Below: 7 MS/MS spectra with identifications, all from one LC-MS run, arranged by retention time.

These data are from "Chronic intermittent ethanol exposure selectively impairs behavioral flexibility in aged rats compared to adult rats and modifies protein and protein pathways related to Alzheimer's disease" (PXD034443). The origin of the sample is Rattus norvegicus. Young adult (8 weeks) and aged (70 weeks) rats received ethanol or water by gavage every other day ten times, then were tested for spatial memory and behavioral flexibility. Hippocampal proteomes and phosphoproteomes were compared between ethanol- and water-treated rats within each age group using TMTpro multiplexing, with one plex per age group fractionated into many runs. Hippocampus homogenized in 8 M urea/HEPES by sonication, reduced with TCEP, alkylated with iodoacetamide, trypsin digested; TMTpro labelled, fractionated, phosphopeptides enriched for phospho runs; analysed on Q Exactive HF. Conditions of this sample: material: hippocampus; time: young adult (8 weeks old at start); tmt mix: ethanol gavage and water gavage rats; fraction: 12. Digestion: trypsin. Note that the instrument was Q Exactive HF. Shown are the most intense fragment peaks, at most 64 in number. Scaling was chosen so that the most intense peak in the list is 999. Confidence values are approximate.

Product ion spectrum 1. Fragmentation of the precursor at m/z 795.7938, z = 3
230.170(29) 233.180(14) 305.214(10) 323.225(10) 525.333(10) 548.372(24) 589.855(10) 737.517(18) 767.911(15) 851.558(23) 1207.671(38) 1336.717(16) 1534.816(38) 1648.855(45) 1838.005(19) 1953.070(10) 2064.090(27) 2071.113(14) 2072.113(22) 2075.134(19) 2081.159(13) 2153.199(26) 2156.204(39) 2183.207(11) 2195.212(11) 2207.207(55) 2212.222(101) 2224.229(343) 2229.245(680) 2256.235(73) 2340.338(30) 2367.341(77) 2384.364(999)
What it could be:
#1 (tmtpro)-K(tmtpro)NPTESSGNTGRPK(tmtpro) [high]
Marked peaks:
230.170(29)(n/a) 233.180(14)(n/a) 305.214(10)(tag ion) 323.225(10)(n/a) 525.333(10)(b4(2+)) 548.372(24)(y2) 589.855(10)(b5(2+)) 737.517(18)(b1) 767.911(15)(y12(2+)) 851.558(23)(b2) 1207.671(38)(y9) 1336.717(16)(y10) 1534.816(38)(y12) 1648.855(45)(y13) 1838.005(19)(b12) 1953.070(10)(n/a) 2064.090(27)(n/a) 2071.113(14)(n/a) 2072.113(22)(n/a) 2075.134(19)(n/a) 2081.159(13)(n/a) 2153.199(26)(n/a) 2156.204(39)(n/a) 2183.207(11)(n/a) 2195.212(11)(n/a) 2207.207(55)(n/a) 2212.222(101)(n/a) 2224.229(343)(n/a) 2229.245(680)(n/a) 2256.235(73)(n/a) 2340.338(30)(n/a) 2367.341(77)(n/a) 2384.364(999)(n/a)

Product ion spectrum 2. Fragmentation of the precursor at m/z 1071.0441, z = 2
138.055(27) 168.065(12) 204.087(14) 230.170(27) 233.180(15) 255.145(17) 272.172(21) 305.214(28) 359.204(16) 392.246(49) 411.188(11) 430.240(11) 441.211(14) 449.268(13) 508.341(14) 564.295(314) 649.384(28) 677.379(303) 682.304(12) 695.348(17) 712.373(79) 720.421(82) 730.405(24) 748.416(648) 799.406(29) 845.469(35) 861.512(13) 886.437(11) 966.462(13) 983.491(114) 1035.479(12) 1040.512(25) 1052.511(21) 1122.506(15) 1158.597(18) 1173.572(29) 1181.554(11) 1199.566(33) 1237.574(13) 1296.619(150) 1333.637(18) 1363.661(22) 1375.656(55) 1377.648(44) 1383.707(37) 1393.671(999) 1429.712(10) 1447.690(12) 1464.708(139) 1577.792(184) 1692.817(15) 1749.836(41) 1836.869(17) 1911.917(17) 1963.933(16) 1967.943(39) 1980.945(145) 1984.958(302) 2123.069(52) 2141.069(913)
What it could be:
#1 (tmtpro)-SGDLAPPESPSSPGQASPR [very high]
Marked peaks:
138.055(27)(n/a) 168.065(12)(n/a) 204.087(14)(n/a) 230.170(27)(n/a) 233.180(15)(n/a) 255.145(17)(y2-NH3) 272.172(21)(y2) 305.214(28)(tag ion) 359.204(16)(y3) 392.246(49)(b1) 411.188(11)(internal PPES) 430.240(11)(y4) 441.211(14)(internal PGQAS) 449.268(13)(b2) 508.341(14)(n/a) 564.295(314)(b3) 649.384(28)(a4) 677.379(303)(b4) 682.304(12)(n/a) 695.348(17)(y7-NH3) 712.373(79)(y7) 720.421(82)(a5) 730.405(24)(b5-H2O) 748.416(648)(b5) 799.406(29)(y8) 845.469(35)(b6) 861.512(13)(n/a) 886.437(11)(y9) 966.462(13)(y10-NH3) 983.491(114)(y10) 1035.479(12)(n/a) 1040.512(25)(n/a) 1052.511(21)(y11-H2O) 1122.506(15)(n/a) 1158.597(18)(b9) 1173.572(29)(n/a) 1181.554(11)(y12-H2O) 1199.566(33)(y12) 1237.574(13)(n/a) 1296.619(150)(y13) 1333.637(18)(n/a) 1363.661(22)(n/a) 1375.656(55)(y14-H2O) 1377.648(44)(n/a) 1383.707(37)(n/a) 1393.671(999)(y14) 1429.712(10)(b12) 1447.690(12)(y15-NH3) 1464.708(139)(y15) 1577.792(184)(y16) 1692.817(15)(y17) 1749.836(41)(y18) 1836.869(17)(n/a) 1911.917(17)(n/a) 1963.933(16)(n/a) 1967.943(39)(n/a) 1980.945(145)(n/a) 1984.958(302)(n/a) 2123.069(52)(n/a) 2141.069(913)(prec)

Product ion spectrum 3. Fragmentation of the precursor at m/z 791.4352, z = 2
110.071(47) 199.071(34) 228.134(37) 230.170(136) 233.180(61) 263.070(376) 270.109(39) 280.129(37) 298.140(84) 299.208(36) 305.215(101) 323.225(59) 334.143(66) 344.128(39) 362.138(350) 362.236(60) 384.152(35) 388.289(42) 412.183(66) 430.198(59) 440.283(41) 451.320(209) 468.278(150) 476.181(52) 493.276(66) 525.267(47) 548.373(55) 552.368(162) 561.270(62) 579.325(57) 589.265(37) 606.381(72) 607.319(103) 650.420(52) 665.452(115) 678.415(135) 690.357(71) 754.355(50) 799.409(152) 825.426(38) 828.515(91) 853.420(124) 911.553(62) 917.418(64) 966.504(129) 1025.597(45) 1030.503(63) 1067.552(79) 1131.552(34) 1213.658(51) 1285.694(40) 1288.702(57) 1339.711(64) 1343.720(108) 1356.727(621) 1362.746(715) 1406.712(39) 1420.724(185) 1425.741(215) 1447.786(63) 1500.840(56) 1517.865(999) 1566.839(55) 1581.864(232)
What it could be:
#1 (tmtpro)-GMNM(ox)YLTK(tmtpro) [high]
Marked peaks:
110.071(47)(n/a) 199.071(34)(n/a) 228.134(37)(n/a) 230.170(136)(n/a) 233.180(61)(n/a) 263.070(376)(n/a) 270.109(39)(n/a) 280.129(37)(n/a) 298.140(84)(n/a) 299.208(36)(n/a) 305.215(101)(tag ion) 323.225(59)(n/a) 334.143(66)(n/a) 344.128(39)(n/a) 362.138(350)(n/a) 362.236(60)(b1) 384.152(35)(n/a) 388.289(42)(n/a) 412.183(66)(n/a) 430.198(59)(n/a) 440.283(41)(n/a) 451.320(209)(y1) 468.278(150)(n/a) 476.181(52)(n/a) 493.276(66)(b2) 525.267(47)(n/a) 548.373(55)(n/a) 552.368(162)(y2) 561.270(62)(n/a) 579.325(57)(a3) 589.265(37)(n/a) 606.381(72)(n/a) 607.319(103)(b3) 650.420(52)(n/a) 665.452(115)(y3) 678.415(135)(n/a) 690.357(71)(b4-CH4SO) 754.355(50)(b4) 799.409(152)(n/a) 825.426(38)(n/a) 828.515(91)(y4) 853.420(124)(b5-CH4SO) 911.553(62)(y5-CH4SO) 917.418(64)(b5) 966.504(129)(b6-CH4SO) 1025.597(45)(y6-CH4SO) 1030.503(63)(b6) 1067.552(79)(b7-CH4SO) 1131.552(34)(b7) 1213.658(51)(n/a) 1285.694(40)(n/a) 1288.702(57)(n/a) 1339.711(64)(n/a) 1343.720(108)(n/a) 1356.727(621)(n/a) 1362.746(715)(n/a) 1406.712(39)(n/a) 1420.724(185)(n/a) 1425.741(215)(n/a) 1447.786(63)(n/a) 1500.840(56)(n/a) 1517.865(999)(n/a) 1566.839(55)(n/a) 1581.864(232)(prec)

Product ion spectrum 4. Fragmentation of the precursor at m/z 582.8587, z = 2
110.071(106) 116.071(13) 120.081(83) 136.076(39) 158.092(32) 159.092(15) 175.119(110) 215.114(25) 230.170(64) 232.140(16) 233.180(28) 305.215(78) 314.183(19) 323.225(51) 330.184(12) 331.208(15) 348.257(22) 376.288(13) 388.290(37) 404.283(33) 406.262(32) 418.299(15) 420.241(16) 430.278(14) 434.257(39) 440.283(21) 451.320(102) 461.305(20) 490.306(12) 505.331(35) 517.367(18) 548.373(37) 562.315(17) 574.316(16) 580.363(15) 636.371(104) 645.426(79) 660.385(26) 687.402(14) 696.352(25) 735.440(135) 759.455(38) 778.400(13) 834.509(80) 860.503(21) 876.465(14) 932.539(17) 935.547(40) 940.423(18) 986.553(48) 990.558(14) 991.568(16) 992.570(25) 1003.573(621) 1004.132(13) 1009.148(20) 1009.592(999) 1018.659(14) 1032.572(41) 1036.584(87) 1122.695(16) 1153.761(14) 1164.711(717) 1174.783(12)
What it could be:
#1 (tmtpro)-TVMVVVGR [very high]
Marked peaks:
110.071(106)(n/a) 116.071(13)(n/a) 120.081(83)(n/a) 136.076(39)(n/a) 158.092(32)(y1-NH3) 159.092(15)(n/a) 175.119(110)(y1) 215.114(25)(y2-NH3) 230.170(64)(n/a) 232.140(16)(y2) 233.180(28)(n/a) 305.215(78)(tag ion) 314.183(19)(y3-NH3) 323.225(51)(n/a) 330.184(12)(n/a) 331.208(15)(y3) 348.257(22)(n/a) 376.288(13)(n/a) 388.290(37)(n/a) 404.283(33)(n/a) 406.262(32)(b1) 418.299(15)(n/a) 420.241(16)(n/a) 430.278(14)(y4) 434.257(39)(n/a) 440.283(21)(n/a) 451.320(102)(n/a) 461.305(20)(n/a) 490.306(12)(n/a) 505.331(35)(b2) 517.367(18)(n/a) 548.373(37)(n/a) 562.315(17)(n/a) 574.316(16)(n/a) 580.363(15)(n/a) 636.371(104)(b3) 645.426(79)(n/a) 660.385(26)(y6) 687.402(14)(n/a) 696.352(25)(n/a) 735.440(135)(b4) 759.455(38)(y7) 778.400(13)(n/a) 834.509(80)(b5) 860.503(21)(n/a) 876.465(14)(n/a) 932.539(17)(n/a) 935.547(40)(n/a) 940.423(18)(n/a) 986.553(48)(n/a) 990.558(14)(n/a) 991.568(16)(n/a) 992.570(25)(n/a) 1003.573(621)(n/a) 1004.132(13)(n/a) 1009.148(20)(n/a) 1009.592(999)(n/a) 1018.659(14)(n/a) 1032.572(41)(n/a) 1036.584(87)(n/a) 1122.695(16)(n/a) 1153.761(14)(n/a) 1164.711(717)(prec) 1174.783(12)(n/a)

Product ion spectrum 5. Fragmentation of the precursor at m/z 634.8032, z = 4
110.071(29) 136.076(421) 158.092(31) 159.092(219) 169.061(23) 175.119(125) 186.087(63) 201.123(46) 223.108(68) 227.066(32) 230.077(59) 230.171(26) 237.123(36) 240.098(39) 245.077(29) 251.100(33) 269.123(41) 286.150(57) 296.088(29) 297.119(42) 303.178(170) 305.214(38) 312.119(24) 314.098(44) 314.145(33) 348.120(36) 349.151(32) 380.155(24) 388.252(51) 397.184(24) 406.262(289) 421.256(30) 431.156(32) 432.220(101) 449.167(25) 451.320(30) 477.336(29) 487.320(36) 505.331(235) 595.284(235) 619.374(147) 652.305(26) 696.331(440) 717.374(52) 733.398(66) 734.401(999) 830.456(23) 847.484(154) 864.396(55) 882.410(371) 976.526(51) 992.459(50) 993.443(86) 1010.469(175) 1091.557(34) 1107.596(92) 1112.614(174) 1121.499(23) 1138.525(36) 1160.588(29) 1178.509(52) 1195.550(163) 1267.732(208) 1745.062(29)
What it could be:
#1 (tmtpro)-TVNDLEDSYGQQWTYEQR [very high]
Marked peaks:
110.071(29)(n/a) 136.076(421)(immonium Y) 158.092(31)(y1-NH3) 159.092(219)(immonium W) 169.061(23)(n/a) 175.119(125)(y1) 186.087(63)(internal GQ) 201.123(46)(n/a) 223.108(68)(n/a) 227.066(32)(internal ED-H2O) 230.077(59)(internal ND) 230.171(26)(n/a) 237.123(36)(n/a) 240.098(39)(n/a) 245.077(29)(internal ED) 251.100(33)(n/a) 269.123(41)(n/a) 286.150(57)(y2-NH3) 296.088(29)(n/a) 297.119(42)(n/a) 303.178(170)(y2) 305.214(38)(tag ion) 312.119(24)(n/a) 314.098(44)(n/a) 314.145(33)(internal GQQ) 348.120(36)(n/a) 349.151(32)(internal YGQ) 380.155(24)(n/a) 388.252(51)(n/a) 397.184(24)(n/a) 406.262(289)(b1) 421.256(30)(n/a) 431.156(32)(n/a) 432.220(101)(y3) 449.167(25)(n/a) 451.320(30)(n/a) 477.336(29)(a2) 487.320(36)(b2-H2O) 505.331(235)(b2) 595.284(235)(y4) 619.374(147)(b3) 652.305(26)(n/a) 696.331(440)(y5) 717.374(52)(b4-NH3) 733.398(66)(n/a) 734.401(999)(b4) 830.456(23)(b5-NH3) 847.484(154)(b5) 864.396(55)(y6-H2O) 882.410(371)(y6) 976.526(51)(b6) 992.459(50)(y7-H2O) 993.443(86)(y7-NH3) 1010.469(175)(y7) 1091.557(34)(b7) 1107.596(92)(n/a) 1112.614(174)(n/a) 1121.499(23)(y8-NH3) 1138.525(36)(y8) 1160.588(29)(n/a) 1178.509(52)(n/a) 1195.550(163)(y9) 1267.732(208)(n/a) 1745.062(29)(n/a)

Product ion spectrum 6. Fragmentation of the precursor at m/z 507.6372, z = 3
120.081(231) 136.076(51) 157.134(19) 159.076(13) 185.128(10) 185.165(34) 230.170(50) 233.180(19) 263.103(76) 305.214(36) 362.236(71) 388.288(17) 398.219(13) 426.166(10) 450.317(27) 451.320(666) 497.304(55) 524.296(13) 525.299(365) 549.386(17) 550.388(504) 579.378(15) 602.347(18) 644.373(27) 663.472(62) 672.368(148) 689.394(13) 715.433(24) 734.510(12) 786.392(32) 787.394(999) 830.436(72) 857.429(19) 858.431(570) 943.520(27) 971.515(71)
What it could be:
#1 (tmtpro)-GYFDALVK(tmtpro) [very high]
Marked peaks:
120.081(231)(immonium F) 136.076(51)(immonium Y) 157.134(19)(internal AL-CO) 159.076(13)(n/a) 185.128(10)(internal AL) 185.165(34)(n/a) 230.170(50)(n/a) 233.180(19)(n/a) 263.103(76)(internal FD) 305.214(36)(tag ion) 362.236(71)(b1) 388.288(17)(n/a) 398.219(13)(n/a) 426.166(10)(internal YFD) 450.317(27)(n/a) 451.320(666)(y1) 497.304(55)(a2) 524.296(13)(n/a) 525.299(365)(b2) 549.386(17)(n/a) 550.388(504)(y2) 579.378(15)(n/a) 602.347(18)(n/a) 644.373(27)(a3) 663.472(62)(y3) 672.368(148)(b3) 689.394(13)(n/a) 715.433(24)(n/a) 734.510(12)(y4) 786.392(32)(n/a) 787.394(999)(b4) 830.436(72)(a5) 857.429(19)(n/a) 858.431(570)(b5) 943.520(27)(a6) 971.515(71)(b6)

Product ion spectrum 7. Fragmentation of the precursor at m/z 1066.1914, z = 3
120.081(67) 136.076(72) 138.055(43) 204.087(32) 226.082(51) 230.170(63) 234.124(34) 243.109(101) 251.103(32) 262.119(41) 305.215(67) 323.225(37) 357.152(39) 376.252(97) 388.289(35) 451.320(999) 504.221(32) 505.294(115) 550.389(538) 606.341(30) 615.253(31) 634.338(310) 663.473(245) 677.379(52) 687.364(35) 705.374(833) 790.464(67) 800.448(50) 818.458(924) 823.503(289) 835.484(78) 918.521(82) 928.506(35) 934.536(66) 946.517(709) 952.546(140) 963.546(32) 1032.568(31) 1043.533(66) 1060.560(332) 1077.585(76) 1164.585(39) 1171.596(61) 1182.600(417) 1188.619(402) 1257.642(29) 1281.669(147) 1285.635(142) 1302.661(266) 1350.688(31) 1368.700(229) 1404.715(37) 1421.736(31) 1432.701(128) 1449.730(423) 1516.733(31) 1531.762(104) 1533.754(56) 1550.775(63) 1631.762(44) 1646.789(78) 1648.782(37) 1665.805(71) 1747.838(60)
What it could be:
#1 (tmtpro)-AEEALQNQNFTDYSVDDEC(cam)LVK(tmtpro) [very high]
Marked peaks:
120.081(67)(immonium F) 136.076(72)(immonium Y) 138.055(43)(n/a) 204.087(32)(n/a) 226.082(51)(n/a) 230.170(63)(n/a) 234.124(34)(internal NF-CO) 243.109(101)(internal QN) 251.103(32)(internal YS) 262.119(41)(internal NF) 305.215(67)(tag ion) 323.225(37)(n/a) 357.152(39)(internal NQN) 376.252(97)(b1) 388.289(35)(n/a) 451.320(999)(y1) 504.221(32)(internal NQNF) 505.294(115)(b2) 550.389(538)(y2) 606.341(30)(a3) 615.253(31)(n/a) 634.338(310)(b3) 663.473(245)(y3) 677.379(52)(a4) 687.364(35)(b4-H2O) 705.374(833)(b4) 790.464(67)(a5) 800.448(50)(b5-H2O) 818.458(924)(b5) 823.503(289)(y4) 835.484(78)(n/a) 918.521(82)(a6) 928.506(35)(b6-H2O) 934.536(66)(y5-H2O) 946.517(709)(b6) 952.546(140)(y5) 963.546(32)(n/a) 1032.568(31)(a7) 1043.533(66)(b7-NH3) 1060.560(332)(b7) 1077.585(76)(n/a) 1164.585(39)(y7-H2O) 1171.596(61)(b8-NH3) 1182.600(417)(y7) 1188.619(402)(b8) 1257.642(29)(n/a) 1281.669(147)(y8) 1285.635(142)(b9-NH3) 1302.661(266)(b9) 1350.688(31)(y9-H2O) 1368.700(229)(y9) 1404.715(37)(n/a) 1421.736(31)(a10) 1432.701(128)(b10-NH3) 1449.730(423)(b10) 1516.733(31)(n/a) 1531.762(104)(y10) 1533.754(56)(b11-NH3) 1550.775(63)(b11) 1631.762(44)(n/a) 1646.789(78)(y11) 1648.782(37)(b12-NH3) 1665.805(71)(b12) 1747.838(60)(y12)